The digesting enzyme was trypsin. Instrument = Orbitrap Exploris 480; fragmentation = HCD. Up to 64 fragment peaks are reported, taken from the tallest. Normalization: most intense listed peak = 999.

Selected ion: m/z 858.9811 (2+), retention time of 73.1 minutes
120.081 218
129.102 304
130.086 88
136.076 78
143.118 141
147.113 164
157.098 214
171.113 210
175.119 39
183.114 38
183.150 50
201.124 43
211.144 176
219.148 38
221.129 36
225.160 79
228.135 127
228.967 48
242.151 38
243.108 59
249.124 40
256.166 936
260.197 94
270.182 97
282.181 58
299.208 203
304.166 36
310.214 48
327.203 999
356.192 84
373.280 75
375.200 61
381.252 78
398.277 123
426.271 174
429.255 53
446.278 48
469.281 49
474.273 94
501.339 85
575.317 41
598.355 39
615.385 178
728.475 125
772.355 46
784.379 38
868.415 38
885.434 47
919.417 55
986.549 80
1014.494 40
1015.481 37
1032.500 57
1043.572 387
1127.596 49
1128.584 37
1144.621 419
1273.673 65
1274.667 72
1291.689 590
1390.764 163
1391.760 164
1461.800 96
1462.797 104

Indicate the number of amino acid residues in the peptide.
Residue count: 16.

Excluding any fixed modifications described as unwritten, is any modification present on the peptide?
The answer is no.

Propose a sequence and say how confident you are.
- GVVAVFTGEELNQIIK, very strong

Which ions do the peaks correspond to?
327.203 -> b4, 256.166 -> b3, 1291.689 -> y11, 1144.621 -> y10, 1043.572 -> y9, 129.102 -> a2, 120.081 -> immonium F, 157.098 -> b2, 171.113 -> internal VA, 299.208 -> a4, 615.385 -> y5, 426.271 -> b5, 1391.760 -> y12 isotope, 147.113 -> y1, 1390.764 -> y12, 143.118 -> internal VA-28, 228.135 -> internal LN, 728.475 -> y6, 398.277 -> a5, 1462.797 -> y13 isotope, 270.182 -> internal VVA, 1461.800 -> y13, 260.197 -> y2, 130.086 -> y1-17, 501.339 -> y4, 356.192 -> internal LNQ, 986.549 -> y8, 373.280 -> y3, 1274.667 -> y11-17, 1273.673 -> y11-18, 243.108 -> internal NQ, 1127.596 -> y10-17, 249.124 -> internal FT, 598.355 -> y5-17, 242.151 -> internal QI, 221.129 -> internal FT-28